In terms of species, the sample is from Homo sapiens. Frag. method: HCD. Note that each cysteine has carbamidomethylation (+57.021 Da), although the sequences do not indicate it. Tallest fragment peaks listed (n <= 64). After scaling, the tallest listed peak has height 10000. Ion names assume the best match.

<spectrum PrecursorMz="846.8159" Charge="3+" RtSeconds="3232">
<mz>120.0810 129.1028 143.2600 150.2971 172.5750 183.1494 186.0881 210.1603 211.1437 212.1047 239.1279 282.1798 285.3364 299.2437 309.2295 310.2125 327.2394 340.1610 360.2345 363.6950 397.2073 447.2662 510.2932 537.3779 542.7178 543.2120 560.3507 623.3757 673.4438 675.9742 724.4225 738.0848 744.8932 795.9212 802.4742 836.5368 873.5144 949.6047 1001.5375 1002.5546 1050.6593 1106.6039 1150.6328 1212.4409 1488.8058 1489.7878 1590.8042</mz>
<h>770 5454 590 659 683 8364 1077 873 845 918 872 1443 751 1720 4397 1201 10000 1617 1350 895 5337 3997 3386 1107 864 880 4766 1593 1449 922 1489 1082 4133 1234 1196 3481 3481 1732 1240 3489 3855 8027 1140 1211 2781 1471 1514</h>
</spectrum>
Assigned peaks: 120.08 = imm. F | 129.10 = y1-H2O | 210.16 = b2-H2O | 211.14 = b2-NH3 | 212.10 = internal-PN | 282.18 = internal-PLA | 299.24 = a3 | 309.23 = b3-H2O | 310.21 = b3-NH3 | 327.24 = b3 | 340.16 = internal-PNQ | 360.23 = y3 | 397.21 = internal-PLAD | 447.27 = y4 | 510.29 = internal-PLADI | 537.38 = b5 | 560.35 = y5 | 623.38 = internal-PLADII | 673.44 = y6 | 744.89 = y13^2+ | 802.47 = y7 | 836.54 = b8 | 873.51 = y8 | 949.60 = b9 | 1001.54 = y18^2+ | 1002.55 = y9 | 1050.66 = b10 | 1106.60 = y20^2+ | 1488.81 = y13
Top hit: KVVPLADIITPNQFEAELLSGRK 99%
PTMs: none; Formula: C115H192N30O34; Theoretical neutral mass: 2537.4217 Da; Mass error: +1.6 ppm; Share of listed intensity explained: 77%; Backbone bonds with an ion: 12 of 22; Order not fixed by the main ion series: K1-V3, P4-L5, A6-I8, P11-F14, G21-K23